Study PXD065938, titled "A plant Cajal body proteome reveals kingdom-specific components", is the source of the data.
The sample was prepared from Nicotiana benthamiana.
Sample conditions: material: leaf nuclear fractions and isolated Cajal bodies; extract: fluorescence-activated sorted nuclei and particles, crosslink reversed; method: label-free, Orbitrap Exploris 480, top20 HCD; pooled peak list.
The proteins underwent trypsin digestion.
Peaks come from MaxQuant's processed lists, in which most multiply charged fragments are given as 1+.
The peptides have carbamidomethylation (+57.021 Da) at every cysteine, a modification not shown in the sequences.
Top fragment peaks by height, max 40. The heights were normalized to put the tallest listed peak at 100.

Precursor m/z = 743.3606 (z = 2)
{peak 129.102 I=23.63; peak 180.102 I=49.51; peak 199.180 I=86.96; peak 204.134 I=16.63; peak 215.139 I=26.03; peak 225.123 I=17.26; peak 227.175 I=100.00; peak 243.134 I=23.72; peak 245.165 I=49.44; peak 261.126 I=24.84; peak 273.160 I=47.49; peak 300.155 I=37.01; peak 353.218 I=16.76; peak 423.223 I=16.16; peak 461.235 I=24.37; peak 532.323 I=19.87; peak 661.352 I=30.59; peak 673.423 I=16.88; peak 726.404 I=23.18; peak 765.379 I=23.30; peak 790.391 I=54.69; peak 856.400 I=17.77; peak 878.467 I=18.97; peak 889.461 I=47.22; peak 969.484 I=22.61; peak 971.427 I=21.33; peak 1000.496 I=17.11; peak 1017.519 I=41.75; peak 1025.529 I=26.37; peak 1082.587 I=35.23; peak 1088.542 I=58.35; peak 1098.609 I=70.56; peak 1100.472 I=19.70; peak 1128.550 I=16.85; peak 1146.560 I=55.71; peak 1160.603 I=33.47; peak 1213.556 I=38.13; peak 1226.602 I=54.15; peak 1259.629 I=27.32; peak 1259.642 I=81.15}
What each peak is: y9 at 971.43; y10 at 1100.47; y11 at 1213.56; b2 at 273.16; y1-H2O at 129.10; a2 at 245.17
Possible sequences:
1) (+26.02)-VFLEYADVDSSSK 25%
2) none of these 75%
Observed mass: 1484.707 Da